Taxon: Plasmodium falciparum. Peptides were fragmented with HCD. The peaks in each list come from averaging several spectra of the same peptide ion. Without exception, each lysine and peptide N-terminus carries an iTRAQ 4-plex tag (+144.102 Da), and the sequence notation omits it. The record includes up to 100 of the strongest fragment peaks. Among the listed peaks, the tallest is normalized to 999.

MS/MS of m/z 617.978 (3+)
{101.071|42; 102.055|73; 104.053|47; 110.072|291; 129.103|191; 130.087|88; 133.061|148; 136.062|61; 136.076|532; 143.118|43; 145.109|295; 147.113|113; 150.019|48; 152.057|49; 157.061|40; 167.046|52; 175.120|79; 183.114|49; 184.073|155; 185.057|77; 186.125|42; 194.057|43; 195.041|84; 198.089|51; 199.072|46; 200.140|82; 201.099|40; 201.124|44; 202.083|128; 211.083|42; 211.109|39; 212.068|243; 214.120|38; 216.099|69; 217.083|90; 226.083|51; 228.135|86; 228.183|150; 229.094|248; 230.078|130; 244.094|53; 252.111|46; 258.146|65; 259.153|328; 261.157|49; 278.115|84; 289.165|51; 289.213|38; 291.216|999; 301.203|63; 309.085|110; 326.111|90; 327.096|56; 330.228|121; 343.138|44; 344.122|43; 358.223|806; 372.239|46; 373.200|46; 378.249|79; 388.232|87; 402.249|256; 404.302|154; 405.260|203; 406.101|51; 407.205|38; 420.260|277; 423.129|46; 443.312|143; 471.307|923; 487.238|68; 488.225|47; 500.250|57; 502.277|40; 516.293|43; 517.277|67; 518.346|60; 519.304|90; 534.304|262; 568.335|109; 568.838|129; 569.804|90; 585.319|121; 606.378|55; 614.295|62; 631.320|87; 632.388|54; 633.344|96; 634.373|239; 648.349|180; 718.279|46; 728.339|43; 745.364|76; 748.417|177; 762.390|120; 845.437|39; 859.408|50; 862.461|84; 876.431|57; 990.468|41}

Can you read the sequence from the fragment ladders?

The precursor's neutral mass is 1850.912 Da, given m/z 617.978 and charge 3+.

y series (read from the C-terminus; start 19.018, water plus a proton):
y1 291.216: +272.198 = K(+144.10)
y2 420.260: +129.044 = E
y3 534.304: +114.044 = N
y4 648.349: +114.045 = N
y5 762.390: +114.041 = N
y6 876.431: +114.041 = N
Last y -> MH+ (whole peptide): 975.49 = a gap, left open

b ions, from the N-terminus, starting at a proton (1.007):
b1 259.153: +258.146 = N with the terminal +144.10
b2 358.223: +99.070 = V
b3 471.307: +113.084 = L/I
b4 634.373: +163.066 = Y
b5 748.417: +114.044 = N
b6 862.461: +114.044 = N

b 862.461 plus y 876.431 differs from the neutral mass plus two protons by 114.03 = N

The match is the peptide NVIYNNNNNNNEK. Its calculated mass is 1850.911 Da. Telling L from I takes more than these masses.

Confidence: very strong, 99%
Ions assigned:
291.216,y1
420.260,y2
534.304,y3
648.349,y4
762.390,y5
876.431,y6
259.153,b1
358.223,b2
471.307,b3
634.373,b4
748.417,b5
862.461,b6
402.249,y2-H2O
516.293,y3-H2O
517.277,y3-NH3
631.320,y4-NH3
745.364,y5-NH3
859.408,y6-NH3
845.437,b6-NH3
330.228,a2
443.312,a3
606.378,a4
201.099,int NN-CO
216.099,int NE-CO
226.083,int NE-H2O
229.094,int NN
244.094,int NE
278.115,int YN
343.138,int NNN
102.055,imm. E
136.076,imm. Y
145.109,tag ion